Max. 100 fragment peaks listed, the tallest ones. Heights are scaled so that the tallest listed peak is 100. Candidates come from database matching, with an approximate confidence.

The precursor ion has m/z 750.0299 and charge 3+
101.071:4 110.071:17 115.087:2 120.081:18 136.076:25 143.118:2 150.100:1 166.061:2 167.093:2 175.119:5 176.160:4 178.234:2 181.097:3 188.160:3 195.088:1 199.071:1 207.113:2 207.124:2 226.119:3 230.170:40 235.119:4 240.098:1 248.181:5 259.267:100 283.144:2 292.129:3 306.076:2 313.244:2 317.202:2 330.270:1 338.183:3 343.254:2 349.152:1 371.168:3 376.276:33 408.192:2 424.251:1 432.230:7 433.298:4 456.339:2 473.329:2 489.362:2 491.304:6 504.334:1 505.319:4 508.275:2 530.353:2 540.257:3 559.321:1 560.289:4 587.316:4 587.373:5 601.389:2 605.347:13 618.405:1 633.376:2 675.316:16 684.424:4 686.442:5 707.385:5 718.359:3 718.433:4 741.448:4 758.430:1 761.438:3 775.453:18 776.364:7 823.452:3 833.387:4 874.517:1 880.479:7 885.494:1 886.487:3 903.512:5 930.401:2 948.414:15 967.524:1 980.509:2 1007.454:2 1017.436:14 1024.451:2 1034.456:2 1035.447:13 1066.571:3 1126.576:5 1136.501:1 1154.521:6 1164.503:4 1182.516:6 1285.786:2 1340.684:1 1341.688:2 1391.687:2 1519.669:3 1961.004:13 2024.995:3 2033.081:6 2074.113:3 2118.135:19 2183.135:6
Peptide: [+229.1629]-SDQDTGN[+0.9840]SFYQGLNDK[+229.1629]
Match probability: 0.99
Alternatives: none
Elemental formula: C90[13C]8H148N22[15N]2O36
Calculated mass: 2247.0697 Da
Mass error: -0.8 ppm
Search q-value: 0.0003
Source protein: Oligopeptidase PepF (pepF, O31605)
Protein positions: 148-163
Observed mass: 2247.068 Da
Residues whose order the peaks leave open: none
Interpreted peaks:
101.071	imm(Q)
120.081	imm(F)
136.076	imm(Y)
230.170	cleaved tag
317.202	b1
349.152	int. YQG
376.276	y1
432.230	b2
491.304	y2
560.289	b3
605.347	y3
675.316	b4
718.433	y4
758.430	y5-NH3
775.453	y5
776.364	b5
833.387	b6
885.494	y6-H2O
886.487	y6-NH3
903.512	y6
930.401	b7-H2O
948.414	b7
1007.454	a8
1017.436	b8-H2O
1035.447	b8
1066.571	y7
1154.521	a9
1164.503	b9-H2O
1182.516	b9

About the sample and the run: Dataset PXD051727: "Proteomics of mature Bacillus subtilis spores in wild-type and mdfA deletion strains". Species of origin: Bacillus subtilis PY79. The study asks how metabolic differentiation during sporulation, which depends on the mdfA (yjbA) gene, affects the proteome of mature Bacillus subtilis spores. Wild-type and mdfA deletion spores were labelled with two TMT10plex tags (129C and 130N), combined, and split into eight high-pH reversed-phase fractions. Sample conditions: strain: PY79; material: mature spores; extract: high pH reversed-phase peptide fraction; fraction: 2. The proteins were cleaved with trypsin. Mass spectrometer: Orbitrap Fusion.